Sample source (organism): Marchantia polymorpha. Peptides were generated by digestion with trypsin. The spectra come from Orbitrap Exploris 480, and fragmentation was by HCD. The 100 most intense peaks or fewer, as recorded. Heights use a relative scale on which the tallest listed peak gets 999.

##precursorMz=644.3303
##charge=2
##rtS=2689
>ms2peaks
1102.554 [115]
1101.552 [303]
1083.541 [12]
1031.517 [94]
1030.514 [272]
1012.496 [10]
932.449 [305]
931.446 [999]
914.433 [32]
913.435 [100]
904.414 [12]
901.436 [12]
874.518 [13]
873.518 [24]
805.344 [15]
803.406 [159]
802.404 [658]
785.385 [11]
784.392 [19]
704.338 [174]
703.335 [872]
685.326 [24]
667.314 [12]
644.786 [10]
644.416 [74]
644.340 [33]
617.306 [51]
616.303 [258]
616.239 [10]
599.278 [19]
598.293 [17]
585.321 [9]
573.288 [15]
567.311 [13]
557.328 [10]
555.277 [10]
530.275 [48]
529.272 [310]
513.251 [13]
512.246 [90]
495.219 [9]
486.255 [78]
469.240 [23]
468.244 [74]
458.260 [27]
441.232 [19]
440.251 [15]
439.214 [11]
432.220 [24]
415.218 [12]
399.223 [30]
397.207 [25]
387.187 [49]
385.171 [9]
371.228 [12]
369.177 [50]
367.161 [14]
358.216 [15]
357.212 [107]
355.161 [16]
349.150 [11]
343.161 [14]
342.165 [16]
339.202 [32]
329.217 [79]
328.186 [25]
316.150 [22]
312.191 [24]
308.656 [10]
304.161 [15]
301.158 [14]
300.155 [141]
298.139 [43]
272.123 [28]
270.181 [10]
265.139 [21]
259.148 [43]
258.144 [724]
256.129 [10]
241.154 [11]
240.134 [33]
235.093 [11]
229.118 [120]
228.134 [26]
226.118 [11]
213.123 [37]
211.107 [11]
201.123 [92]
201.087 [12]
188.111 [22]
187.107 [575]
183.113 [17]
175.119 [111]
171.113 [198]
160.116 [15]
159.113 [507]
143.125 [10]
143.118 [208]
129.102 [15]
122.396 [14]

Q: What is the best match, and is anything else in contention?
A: SVAVEVSSPGAER [0.99]

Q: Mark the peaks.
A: y1 at 175.119 | y2 at 304.161 | y4 at 432.220 | y5 at 529.272 | y6 at 616.303 | y6^2 at 308.656 | y7 at 703.335 | y8 at 802.404 | y9 at 931.446 | y10 at 1030.514 | y11 at 1101.552 | b2 at 187.107 | b3 at 258.144 | b4 at 357.212 | b5 at 486.255 | b6 at 585.321 | y5-NH3 at 512.246 | y6-H2O at 598.293 | y6-NH3 at 599.278 | y7-H2O at 685.326 | y8-H2O at 784.392 | y9-H2O at 913.435 | y10-H2O at 1012.496 | y11-H2O at 1083.541 | b3-H2O at 240.134 | b4-H2O at 339.202 | b5-H2O at 468.244 | b6-H2O at 567.311 | a2 at 159.113 | a4 at 329.217 | a5 at 458.260 | a6 at 557.328 | int. VA-CO at 143.118 | int. VA at 171.113 | int. AE at 201.087 | int. VE-CO at 201.123 | int. VE-H2O at 211.107 | int. PGA at 226.118 | int. VE at 229.118 | int. VAV at 270.181 | int. SSP at 272.123 | int. EVS-H2O at 298.139 | int. AVE at 300.155 | int. EVS at 316.150 | int. VEV at 328.186 | int. PGAE at 355.161 | int. VAVE at 399.223 | int. VEVS at 415.218 | a2 iso1 at 160.116 | b2 iso1 at 188.111 | b3 iso1 at 259.148 | int. AVE iso1 at 301.158 | b4 iso1 at 358.216 | y5-NH3 iso1 at 513.251 | y5 iso1 at 530.275 | y6 iso1 at 617.306 | y7 iso1 at 704.338 | y8 iso1 at 803.406 | y9-H2O iso1 at 914.433 | y9 iso1 at 932.449 | y10 iso1 at 1031.517 | y11 iso1 at 1102.554

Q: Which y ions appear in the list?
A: y1, y2, y4, y5, y6, y7, y8, y9, y10 and y11.

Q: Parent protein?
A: Uncharacterized protein (AXG93_4751s1080, A0A176VFI2), residues 750 to 762.